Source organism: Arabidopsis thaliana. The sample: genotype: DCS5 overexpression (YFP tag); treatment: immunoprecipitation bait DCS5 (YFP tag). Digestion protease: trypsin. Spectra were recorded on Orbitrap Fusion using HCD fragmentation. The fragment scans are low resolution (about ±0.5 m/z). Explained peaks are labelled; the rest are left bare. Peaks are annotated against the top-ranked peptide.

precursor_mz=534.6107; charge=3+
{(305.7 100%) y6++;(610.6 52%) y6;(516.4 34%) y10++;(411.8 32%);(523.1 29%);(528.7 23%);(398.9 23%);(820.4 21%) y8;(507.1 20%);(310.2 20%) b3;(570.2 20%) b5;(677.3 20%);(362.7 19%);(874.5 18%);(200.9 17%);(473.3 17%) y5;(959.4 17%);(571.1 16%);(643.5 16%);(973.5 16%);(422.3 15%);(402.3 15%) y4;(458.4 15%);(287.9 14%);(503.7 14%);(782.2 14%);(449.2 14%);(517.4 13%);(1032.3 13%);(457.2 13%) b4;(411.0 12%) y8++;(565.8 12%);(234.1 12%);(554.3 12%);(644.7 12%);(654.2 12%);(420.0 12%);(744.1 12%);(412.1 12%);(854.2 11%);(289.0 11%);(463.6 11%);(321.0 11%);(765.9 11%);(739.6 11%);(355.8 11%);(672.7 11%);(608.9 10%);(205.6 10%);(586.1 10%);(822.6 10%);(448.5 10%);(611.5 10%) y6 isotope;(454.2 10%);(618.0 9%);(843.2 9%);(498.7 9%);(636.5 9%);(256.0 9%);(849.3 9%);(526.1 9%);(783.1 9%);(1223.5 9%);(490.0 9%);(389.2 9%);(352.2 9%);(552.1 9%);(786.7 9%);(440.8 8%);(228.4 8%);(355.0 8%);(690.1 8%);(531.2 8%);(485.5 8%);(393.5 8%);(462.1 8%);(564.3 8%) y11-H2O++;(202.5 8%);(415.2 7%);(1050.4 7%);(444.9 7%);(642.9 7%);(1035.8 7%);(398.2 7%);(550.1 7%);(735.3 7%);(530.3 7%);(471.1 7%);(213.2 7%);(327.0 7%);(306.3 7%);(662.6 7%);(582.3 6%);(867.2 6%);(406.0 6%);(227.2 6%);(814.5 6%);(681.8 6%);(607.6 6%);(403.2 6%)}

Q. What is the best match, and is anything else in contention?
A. GHDFIPDPIHAGGLR
Est. probability: 0.99

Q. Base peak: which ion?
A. The peak at m/z 305.7 is y6++: the last 6 residues (HAGGLR), charge 2+.

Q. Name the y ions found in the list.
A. y4, y5, y6, y8 and y10.

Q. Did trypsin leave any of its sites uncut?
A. None were missed.